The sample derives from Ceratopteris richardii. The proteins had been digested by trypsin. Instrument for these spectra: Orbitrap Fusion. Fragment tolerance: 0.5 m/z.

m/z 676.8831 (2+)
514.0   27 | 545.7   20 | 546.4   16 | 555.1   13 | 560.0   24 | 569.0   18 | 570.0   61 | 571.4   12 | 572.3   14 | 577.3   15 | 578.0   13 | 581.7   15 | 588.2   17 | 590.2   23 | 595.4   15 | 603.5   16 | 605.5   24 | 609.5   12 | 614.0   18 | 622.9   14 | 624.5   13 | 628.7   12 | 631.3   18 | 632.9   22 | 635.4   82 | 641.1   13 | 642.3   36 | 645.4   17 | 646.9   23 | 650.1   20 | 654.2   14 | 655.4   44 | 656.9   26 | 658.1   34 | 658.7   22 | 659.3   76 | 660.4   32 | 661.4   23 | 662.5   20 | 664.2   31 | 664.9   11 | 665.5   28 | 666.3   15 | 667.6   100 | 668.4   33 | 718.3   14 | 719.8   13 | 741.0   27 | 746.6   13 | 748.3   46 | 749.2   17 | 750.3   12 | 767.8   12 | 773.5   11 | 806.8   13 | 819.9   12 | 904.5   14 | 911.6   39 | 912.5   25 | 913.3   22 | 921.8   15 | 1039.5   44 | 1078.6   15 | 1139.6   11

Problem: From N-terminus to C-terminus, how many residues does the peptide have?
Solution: 11 residues long.

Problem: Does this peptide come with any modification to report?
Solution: The answer is no.

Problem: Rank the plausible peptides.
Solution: TIVQYLPYVTR (near certain, 99%)

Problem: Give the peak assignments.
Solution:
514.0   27 ? | 545.7   20 ? | 546.4   16 ? | 555.1   13 ? | 560.0   24 ? | 569.0   18 ? | 570.0   61 y9^2 | 571.4   12 ? | 572.3   14 ? | 577.3   15 ? | 578.0   13 ? | 581.7   15 ? | 588.2   17 ? | 590.2   23 ? | 595.4   15 ? | 603.5   16 ? | 605.5   24 ? | 609.5   12 ? | 614.0   18 ? | 622.9   14 ? | 624.5   13 ? | 628.7   12 ? | 631.3   18 ? | 632.9   22 ? | 635.4   82 y5 | 641.1   13 ? | 642.3   36 ? | 645.4   17 ? | 646.9   23 ? | 650.1   20 ? | 654.2   14 ? | 655.4   44 ? | 656.9   26 ? | 658.1   34 ? | 658.7   22 ? | 659.3   76 ? | 660.4   32 ? | 661.4   23 ? | 662.5   20 ? | 664.2   31 ? | 664.9   11 ? | 665.5   28 ? | 666.3   15 ? | 667.6   100 precursor-18^2 | 668.4   33 ? | 718.3   14 b6 | 719.8   13 ? | 741.0   27 ? | 746.6   13 ? | 748.3   46 y6 | 749.2   17 y6 iso1 | 750.3   12 ? | 767.8   12 ? | 773.5   11 ? | 806.8   13 ? | 819.9   12 ? | 904.5   14 ? | 911.6   39 y7 | 912.5   25 y7 iso1 | 913.3   22 ? | 921.8   15 ? | 1039.5   44 y8 | 1078.6   15 ? | 1139.6   11 ?

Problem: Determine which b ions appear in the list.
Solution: b6.